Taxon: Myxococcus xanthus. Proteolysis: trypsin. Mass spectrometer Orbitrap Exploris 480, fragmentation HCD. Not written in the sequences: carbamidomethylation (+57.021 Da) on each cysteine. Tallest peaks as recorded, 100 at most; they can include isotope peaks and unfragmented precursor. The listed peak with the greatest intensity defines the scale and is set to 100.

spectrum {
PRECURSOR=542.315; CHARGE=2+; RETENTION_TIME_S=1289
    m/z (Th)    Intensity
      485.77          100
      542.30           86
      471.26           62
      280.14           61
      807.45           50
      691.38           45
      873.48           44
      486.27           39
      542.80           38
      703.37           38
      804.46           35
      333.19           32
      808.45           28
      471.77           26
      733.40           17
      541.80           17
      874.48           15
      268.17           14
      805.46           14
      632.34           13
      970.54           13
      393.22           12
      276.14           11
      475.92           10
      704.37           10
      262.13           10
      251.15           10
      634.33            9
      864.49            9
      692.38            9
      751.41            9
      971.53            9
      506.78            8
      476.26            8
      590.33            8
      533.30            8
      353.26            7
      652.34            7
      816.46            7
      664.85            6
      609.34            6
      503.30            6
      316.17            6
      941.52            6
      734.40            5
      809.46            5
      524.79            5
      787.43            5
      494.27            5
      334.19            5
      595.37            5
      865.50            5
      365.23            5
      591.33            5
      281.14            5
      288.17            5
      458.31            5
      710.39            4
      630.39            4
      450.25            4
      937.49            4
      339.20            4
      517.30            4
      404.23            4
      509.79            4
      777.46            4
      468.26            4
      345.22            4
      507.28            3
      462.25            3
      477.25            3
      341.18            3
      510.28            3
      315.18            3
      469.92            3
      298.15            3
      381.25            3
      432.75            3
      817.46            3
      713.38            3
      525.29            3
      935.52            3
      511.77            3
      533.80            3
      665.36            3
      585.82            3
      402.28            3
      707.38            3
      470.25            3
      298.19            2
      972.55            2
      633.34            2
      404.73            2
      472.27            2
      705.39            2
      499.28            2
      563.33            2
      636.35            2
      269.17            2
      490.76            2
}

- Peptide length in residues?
  Its length is 10 residues.

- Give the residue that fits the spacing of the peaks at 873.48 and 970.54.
  The distance between the peaks is 97.06, which fits the residue mass of proline (P), 97.05.

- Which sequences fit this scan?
  LPGIAEQLSR (good)

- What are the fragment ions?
    268.17 b3
  269.17 b3 13C
  339.20 internal PGIA
  353.26 a4
  381.25 b4
  477.25 y9-NH3++
  485.77 y9++
  486.27 y9++ 13C
  503.30 y4
  632.34 y5
  633.34 y5 13C
  691.38 b7-H2O
  692.38 b7-H2O 13C
  703.37 y6
  704.37 y6 13C
  804.46 b8-H2O
  805.46 b8-H2O 13C
  816.46 y7
  817.46 y7 13C
  873.48 y8
  874.48 y8 13C
  970.54 y9
  971.53 y9 13C